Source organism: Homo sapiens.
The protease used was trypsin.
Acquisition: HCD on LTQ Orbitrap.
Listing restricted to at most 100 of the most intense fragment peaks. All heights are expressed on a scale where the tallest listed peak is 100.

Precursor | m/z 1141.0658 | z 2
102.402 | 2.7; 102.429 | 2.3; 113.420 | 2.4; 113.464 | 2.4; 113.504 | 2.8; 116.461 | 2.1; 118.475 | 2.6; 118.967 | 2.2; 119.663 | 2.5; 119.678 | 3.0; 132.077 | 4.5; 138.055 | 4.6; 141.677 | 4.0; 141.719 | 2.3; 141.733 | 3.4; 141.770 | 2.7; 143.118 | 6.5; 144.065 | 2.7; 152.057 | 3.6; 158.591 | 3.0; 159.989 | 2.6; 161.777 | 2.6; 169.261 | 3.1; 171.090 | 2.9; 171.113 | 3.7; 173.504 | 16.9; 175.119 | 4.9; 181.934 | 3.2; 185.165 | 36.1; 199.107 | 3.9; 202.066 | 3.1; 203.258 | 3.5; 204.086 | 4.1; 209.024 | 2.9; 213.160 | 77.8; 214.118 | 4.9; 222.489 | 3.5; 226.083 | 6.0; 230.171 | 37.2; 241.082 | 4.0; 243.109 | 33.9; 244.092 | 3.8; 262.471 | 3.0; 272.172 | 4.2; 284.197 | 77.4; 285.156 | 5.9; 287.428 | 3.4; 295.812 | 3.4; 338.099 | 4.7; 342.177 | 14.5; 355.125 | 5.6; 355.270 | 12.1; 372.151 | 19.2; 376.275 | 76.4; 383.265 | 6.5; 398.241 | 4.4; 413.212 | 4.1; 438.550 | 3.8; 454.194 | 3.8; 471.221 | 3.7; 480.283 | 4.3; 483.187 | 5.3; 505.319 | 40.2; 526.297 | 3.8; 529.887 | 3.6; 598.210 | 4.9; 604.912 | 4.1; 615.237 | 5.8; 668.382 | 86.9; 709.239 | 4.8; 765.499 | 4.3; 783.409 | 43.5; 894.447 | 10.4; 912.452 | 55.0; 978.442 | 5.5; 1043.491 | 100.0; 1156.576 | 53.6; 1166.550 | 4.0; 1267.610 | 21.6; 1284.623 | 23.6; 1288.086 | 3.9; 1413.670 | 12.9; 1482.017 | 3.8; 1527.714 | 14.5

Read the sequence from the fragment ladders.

Precursor: m/z 1141.0658; charge: 2+; neutral mass: 2280.117 Da.

The y series is read from the C-terminus and starts from water plus a proton (19.018):
y1 376.275: +357.257 = K(+229.16)
y2 505.319: +129.044 = E
y3 668.382: +163.063 = Y
y4 783.409: +115.027 = D
y5 912.452: +129.043 = E
y6 1043.491: +131.039 = M
y7 1156.576: +113.085 = L/I
y8 1284.623: +128.047 = Q
y9 1413.670: +129.047 = E
y10 1527.714: +114.044 = N
Subtract the last y ion from the whole peptide (MH+): 753.41 = residues not identified by this step

We read the b series from the N-terminus, starting from a proton (1.007):
b2 213.160: +212.153 = a gap that fits L/I + V (order open)
b3 284.197: +71.037 = A
b4 383.265: +99.068 = V

Joining the ladders at b 383.265 and y 1527.714: 371.15 = residues not identified by this step

Combined: [212.153]AV[371.15]NEQLMEDYEK[TMT6plex]. These steps give only the mass of each gap. L stands for leucine or isoleucine, which have the same mass.

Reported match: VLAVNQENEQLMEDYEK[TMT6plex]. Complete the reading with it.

Gap 212.153 -> VL (212.152)
Gap 371.15 -> NQE (371.144)
Peptide mass: 2280.115 Da (calculated).

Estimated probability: 99%
Annotation: 143.118: internal AV-CO, 171.113: internal AV, 185.165: a2, 213.160: b2, 214.118: internal VN, 226.083: internal EN-H2O, 230.171: tag ion, 243.109: internal NQ, 244.092: internal EN, 284.197: b3, 285.156: internal AVN, 342.177: internal VNQ, 355.270: a4, 372.151: internal NQE, 376.275: y1, 383.265: b4, 398.241: internal LAVN, 413.212: internal AVNQ, 471.221: internal VNQE, 480.283: b5-NH3, 505.319: y2, 668.382: y3, 783.409: y4, 894.447: y5-H2O, 912.452: y5, 1043.491: y6, 1156.576: y7, 1267.610: y8-NH3, 1284.623: y8, 1413.670: y9, 1527.714: y10